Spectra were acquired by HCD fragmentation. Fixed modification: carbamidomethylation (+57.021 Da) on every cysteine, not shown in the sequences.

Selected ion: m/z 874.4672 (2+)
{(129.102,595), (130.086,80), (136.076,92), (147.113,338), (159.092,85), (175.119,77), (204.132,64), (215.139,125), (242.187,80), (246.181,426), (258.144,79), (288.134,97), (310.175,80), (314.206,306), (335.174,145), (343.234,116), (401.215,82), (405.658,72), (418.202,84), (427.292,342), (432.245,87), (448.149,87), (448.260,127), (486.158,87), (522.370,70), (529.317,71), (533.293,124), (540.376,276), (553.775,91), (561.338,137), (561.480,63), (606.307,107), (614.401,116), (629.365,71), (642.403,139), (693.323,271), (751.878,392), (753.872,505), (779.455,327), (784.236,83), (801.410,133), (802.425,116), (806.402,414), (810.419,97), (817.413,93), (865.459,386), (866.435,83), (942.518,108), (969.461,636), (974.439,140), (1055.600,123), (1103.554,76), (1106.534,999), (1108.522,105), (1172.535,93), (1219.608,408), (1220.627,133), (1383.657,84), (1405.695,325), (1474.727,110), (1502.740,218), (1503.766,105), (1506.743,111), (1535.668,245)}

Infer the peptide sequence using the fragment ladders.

The precursor sits at m/z 874.4672 with charge 2+, so the neutral mass is 1746.920 Da.

y ions: C-terminus first, starting mass water plus a proton (19.018):
y1 147.113: +128.095 = K
y2 246.181: +99.068 = V
y(n) 432.245: +186.064 = a gap that could be W, or A + D, or E + G
y(n) 533.293: +101.048 = T
y(n) 693.323: +160.030 = C(+57.02)
y(n) 806.402: +113.079 = L/I
y(n) 969.461: +163.059 = Y
y(n) 1106.534: +137.073 = H
y(n) 1219.608: +113.074 = L/I
y(n) 1405.695: +186.087 = W
y(n) 1506.743: +101.048 = T
Delta (MH+ - last y): 241.18 = a gap that could be K + L/I

b ladder from the N-terminus, baseline proton = 1.007:
b2 242.187: +241.180 = a gap that could be K + L/I
b3 343.234: +101.047 = T
b4 529.317: +186.083 = W
b5 642.403: +113.086 = L/I
b6 779.455: +137.052 = H
b7 942.518: +163.063 = Y
b8 1055.600: +113.082 = L/I
b(n) 1502.740: +447.140 = a stretch of undetermined residues
MH+ - H2O - last b ion: 227.18 = a gap that could be K + V

Putting the steps together: <241.180>TWLHYLCT<186.064>VK. This is not a full sequence. Mass does not tell L from I, so L stands for either.

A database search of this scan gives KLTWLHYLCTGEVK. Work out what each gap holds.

- KL: calculated 241.179, observed 241.180
- GE: calculated 186.064, observed 186.064
Calculated mass 1746.913 Da; observed 1746.920 Da.

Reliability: confident
What each peak is: 147.113 y1 +K | 246.181 y2 +V | 432.245 y4 +GE | 533.293 y5 +T | 693.323 y6 +C | 806.402 y7 +L | 969.461 y8 +Y | 1106.534 y9 +H | 553.775 y9 2+ | 1219.608 y10 +L | 1405.695 y11 +W | 1506.743 y12 +T | 753.872 y12 2+ | 810.419 y13 2+ +L | 242.187 b2 +KL | 343.234 b3 +T | 529.317 b4 +W | 642.403 b5 +L | 779.455 b6 +H | 942.518 b7 +Y | 1055.600 b8 +L | 1502.740 b12 | 751.878 b12 2+ | 801.410 b13 2+ +V | 129.102 y1-H2O | 130.086 y1-NH3 | 614.401 a5 | 865.459 p-H2O 2+ | 215.139 LT internal | 288.134 TW internal | 448.149 CTGE internal | 136.076 Imm-Y | 159.092 Imm-W